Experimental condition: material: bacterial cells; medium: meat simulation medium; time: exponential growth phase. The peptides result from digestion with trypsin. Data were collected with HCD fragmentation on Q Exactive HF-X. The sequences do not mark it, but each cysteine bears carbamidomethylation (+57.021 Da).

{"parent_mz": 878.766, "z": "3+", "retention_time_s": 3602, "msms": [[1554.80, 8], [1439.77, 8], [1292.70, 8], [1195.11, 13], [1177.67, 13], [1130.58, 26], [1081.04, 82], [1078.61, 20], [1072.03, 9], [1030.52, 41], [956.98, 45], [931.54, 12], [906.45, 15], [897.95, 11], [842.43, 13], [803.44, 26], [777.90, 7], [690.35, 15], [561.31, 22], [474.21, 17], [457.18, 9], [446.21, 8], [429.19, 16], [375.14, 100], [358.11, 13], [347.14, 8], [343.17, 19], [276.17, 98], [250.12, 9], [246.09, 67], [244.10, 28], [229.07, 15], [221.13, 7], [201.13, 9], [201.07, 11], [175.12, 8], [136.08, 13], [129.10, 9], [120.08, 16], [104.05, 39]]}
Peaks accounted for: 175.12 is y1; 276.17 is y2; 561.31 is y5; 690.35 is y6; 803.44 is y7; 931.54 is y8; 1078.61 is y9; 1177.67 is y10; 1292.70 is y11; 1439.77 is y12; 1554.80 is y13; 777.90 is y13++; 842.43 is y14++; 906.45 is y15++; 956.98 is y16++; 1030.52 is y17++; 1081.04 is y18++; 1130.58 is y19++; 1195.11 is y20++; 246.09 is b2; 375.14 is b3; 474.21 is b4; 897.95 is y15-NH3++; 1072.03 is y18-H2O++; 229.07 is b2-NH3; 358.11 is b3-NH3; 457.18 is b4-NH3; 347.14 is a3; 446.21 is a4; 201.13 is VT internal; 244.10 is NE internal; 343.17 is NEV internal; 104.05 is imm M; 120.08 is imm F
Candidate: MNEVTFTQEDFDVFKLEGLDTR, probability 99%
Modified residues: none
Molecular formula: C116H176N28O40S
Bond coverage: 18 of 21
Protein's organism: Carnobacterium maltaromaticum